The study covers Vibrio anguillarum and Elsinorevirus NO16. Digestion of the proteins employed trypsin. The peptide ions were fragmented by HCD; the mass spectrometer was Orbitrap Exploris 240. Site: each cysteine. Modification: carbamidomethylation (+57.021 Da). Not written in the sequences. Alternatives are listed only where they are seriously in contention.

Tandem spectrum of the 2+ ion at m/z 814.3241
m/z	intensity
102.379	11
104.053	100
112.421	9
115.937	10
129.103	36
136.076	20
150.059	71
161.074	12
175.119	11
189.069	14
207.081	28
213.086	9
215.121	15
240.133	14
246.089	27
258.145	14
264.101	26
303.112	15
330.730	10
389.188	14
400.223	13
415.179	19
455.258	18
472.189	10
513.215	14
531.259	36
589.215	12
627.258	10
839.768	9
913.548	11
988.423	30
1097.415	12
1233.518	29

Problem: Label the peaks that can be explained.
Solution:
104.053 → immonium M
150.059 → y1
189.069 → y2-H2O
207.081 → y2
213.086 → int. PD
240.133 → b2-H2O
246.089 → y3-H2O
258.145 → b2
264.101 → y3
303.112 → int. GGMG
400.223 → b4
531.259 → b5
589.215 → int. PDMGGM
988.423 → b10
1233.518 → b13

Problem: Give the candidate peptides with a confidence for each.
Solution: KEAAMPDMGGMGGMGGM (prob. 0.99)

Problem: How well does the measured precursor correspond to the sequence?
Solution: The calculated m/z comes out at 814.3239, for an error of +0.2 ppm.

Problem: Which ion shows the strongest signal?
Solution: m/z 104.053 is labelled immonium M, which refers to the immonium ion of methionine.

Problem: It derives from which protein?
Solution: Chaperonin GroEL (groL, A0ABD4KMS5, Vibrio anguillarum), residues 527 to 543.

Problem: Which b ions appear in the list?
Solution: b2, b4, b5, b10 and b13.